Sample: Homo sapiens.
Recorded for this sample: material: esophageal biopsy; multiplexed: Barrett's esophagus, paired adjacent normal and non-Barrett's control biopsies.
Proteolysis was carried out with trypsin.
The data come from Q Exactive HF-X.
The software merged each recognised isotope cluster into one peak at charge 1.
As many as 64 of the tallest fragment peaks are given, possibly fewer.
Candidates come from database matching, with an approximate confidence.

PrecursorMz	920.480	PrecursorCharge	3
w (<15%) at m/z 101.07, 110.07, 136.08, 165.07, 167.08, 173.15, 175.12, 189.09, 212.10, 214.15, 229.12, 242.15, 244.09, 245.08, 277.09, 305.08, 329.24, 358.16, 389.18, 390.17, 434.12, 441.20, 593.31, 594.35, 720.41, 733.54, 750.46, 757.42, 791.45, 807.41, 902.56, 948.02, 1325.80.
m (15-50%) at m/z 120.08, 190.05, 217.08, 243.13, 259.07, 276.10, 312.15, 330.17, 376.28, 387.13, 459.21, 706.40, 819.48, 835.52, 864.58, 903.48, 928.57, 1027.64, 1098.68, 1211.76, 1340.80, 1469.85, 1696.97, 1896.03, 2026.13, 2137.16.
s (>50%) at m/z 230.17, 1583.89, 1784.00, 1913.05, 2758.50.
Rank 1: TDLEM[+15.9949]QIESLNEELAYMK[+229.1629]K[+229.1629] - 99%
Share of listed intensity explained: 67%; Cleavages seen: 16 of 18; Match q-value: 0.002
What each peak is: {"Q immonium": 101.07, "Y immonium": 136.08, "a2": 189.09, "int. QI-CO": 214.15, "b2": 217.08, "int. DL": 229.12, "whole tag": 230.17, "int. QI": 242.15, "int. LE": 243.13, "int. NE": 244.09, "int. EM[+15.9949]-H2O": 259.07, "int. M[+15.9949]Q": 276.10, "int. EM[+15.9949]": 277.09, "b3-H2O": 312.15, "b3": 330.17, "int. DLE": 358.16, "y1": 376.28, "int. M[+15.9949]QI": 389.18, "int. LEM[+15.9949]": 390.17, "b4-H2O": 441.20, "b4": 459.21, "y2": 733.54, "y3": 864.58, "y12-H2O++": 948.02, "y4": 1027.64, "y5": 1098.68, "y6": 1211.76, "y7": 1340.80, "y8": 1469.85, "y9": 1583.89, "y10": 1696.97, "y11": 1784.00, "y12-NH3": 1896.03, "y12": 1913.05, "y13": 2026.13, "y14-NH3": 2137.16}